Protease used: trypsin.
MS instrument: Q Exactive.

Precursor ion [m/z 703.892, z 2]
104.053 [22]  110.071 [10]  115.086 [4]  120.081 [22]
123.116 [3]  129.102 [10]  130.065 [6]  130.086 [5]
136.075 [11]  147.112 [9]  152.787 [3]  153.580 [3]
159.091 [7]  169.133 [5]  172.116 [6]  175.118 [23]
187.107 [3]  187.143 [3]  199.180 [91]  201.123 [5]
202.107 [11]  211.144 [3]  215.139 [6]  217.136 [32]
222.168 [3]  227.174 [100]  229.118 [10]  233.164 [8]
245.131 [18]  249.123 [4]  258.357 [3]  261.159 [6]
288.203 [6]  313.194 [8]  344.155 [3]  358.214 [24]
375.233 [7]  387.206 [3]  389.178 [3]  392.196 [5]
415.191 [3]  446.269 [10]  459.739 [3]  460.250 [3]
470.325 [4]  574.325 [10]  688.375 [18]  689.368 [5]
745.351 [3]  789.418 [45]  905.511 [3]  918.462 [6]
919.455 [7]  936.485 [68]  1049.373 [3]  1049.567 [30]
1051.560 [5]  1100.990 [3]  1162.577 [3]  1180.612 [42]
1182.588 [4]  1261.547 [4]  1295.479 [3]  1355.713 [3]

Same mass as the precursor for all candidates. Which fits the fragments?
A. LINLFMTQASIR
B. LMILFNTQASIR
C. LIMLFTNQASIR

C fits best. b and y ions matched to peaks: 7 for A, 10 for B and 12 for C.

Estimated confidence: 99%
Fragment assignments: 227.174 (b2) | 199.180 (a2) | 936.485 (y8) | 789.418 (y7) | 1180.612 (y10) | 217.136 (internal IM-CO) | 1049.567 (y9) | 358.214 (b3) | 175.118 (y1) | 120.081 (immonium F) | 104.053 (immonium M) | 688.375 (y6) | 245.131 (internal IM) | 446.269 (y4) | 574.325 (y5) | 233.164 (internal LF-CO) | 919.455 (y8-NH3) | 375.233 (y3) | 288.203 (y2) | 261.159 (internal LF) | 201.123 (internal SI) | 392.196 (internal MLF) | 249.123 (internal FT) | 415.191 (internal TNQA) | 344.155 (internal TNQ) | 459.739 (y8-H2O++)